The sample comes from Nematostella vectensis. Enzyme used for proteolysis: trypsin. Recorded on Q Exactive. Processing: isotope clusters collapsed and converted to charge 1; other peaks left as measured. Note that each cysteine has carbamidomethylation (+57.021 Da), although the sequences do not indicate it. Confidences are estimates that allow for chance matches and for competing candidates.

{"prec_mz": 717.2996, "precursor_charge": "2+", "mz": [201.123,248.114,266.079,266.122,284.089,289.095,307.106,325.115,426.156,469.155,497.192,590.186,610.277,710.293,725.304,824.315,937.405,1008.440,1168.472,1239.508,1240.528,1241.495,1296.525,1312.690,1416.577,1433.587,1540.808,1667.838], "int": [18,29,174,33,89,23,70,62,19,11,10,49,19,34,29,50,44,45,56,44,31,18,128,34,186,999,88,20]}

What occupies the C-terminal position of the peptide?
Arginine (R)

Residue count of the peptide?
Peptide length = 13 residues.

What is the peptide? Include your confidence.
HGACAIDGTSCER
Reliability: confident, 99%

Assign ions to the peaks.
b3-H2O: 248.114
b3: 266.122
internal GAC: 289.095
b4: 426.156
b5: 497.192
b6: 610.277
b7: 725.304
y7: 824.315
y8: 937.405
y9: 1008.440
y10: 1168.472
y11: 1239.508
y12: 1296.525
parent: 1433.587

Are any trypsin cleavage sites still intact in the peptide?
There are none.

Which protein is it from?
EGF-like domain-containing protein (NEMVEDRAFT_v1g240820, A7RUQ1), residues 107 to 119.

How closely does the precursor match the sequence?
The theoretical value, m/z 717.2985, yields a relative error of +1.6 ppm.